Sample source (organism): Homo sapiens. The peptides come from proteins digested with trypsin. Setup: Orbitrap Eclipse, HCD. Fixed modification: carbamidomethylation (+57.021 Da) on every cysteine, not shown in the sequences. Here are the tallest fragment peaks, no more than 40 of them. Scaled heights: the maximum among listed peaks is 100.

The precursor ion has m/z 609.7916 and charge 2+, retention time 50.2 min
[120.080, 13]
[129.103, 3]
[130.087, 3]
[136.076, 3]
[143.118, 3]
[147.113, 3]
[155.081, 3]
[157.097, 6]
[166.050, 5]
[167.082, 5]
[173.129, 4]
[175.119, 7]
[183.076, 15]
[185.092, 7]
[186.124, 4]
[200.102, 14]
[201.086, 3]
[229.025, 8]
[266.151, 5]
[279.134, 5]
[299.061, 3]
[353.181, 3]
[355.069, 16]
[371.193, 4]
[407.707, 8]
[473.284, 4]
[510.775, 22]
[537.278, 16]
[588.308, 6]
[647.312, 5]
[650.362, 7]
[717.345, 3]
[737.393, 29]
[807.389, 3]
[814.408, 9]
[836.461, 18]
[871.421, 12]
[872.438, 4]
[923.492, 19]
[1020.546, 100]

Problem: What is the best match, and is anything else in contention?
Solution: EAFGPEDGLQR
Certainty: 0.99

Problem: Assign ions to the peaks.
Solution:
mz,ion
120.080,F immonium
175.119,y1
183.076,b2-H2O
201.086,b2
407.707,y7++
473.284,y4
588.308,y5
717.345,y6
814.408,y7
871.421,y8
Apparently also in the isolation window: AQPSVSLGAAYR [z=2] - b2 200.102, y5 537.278, y6 650.362, y7 737.393, y8 836.461, y9 923.492, y10 1020.546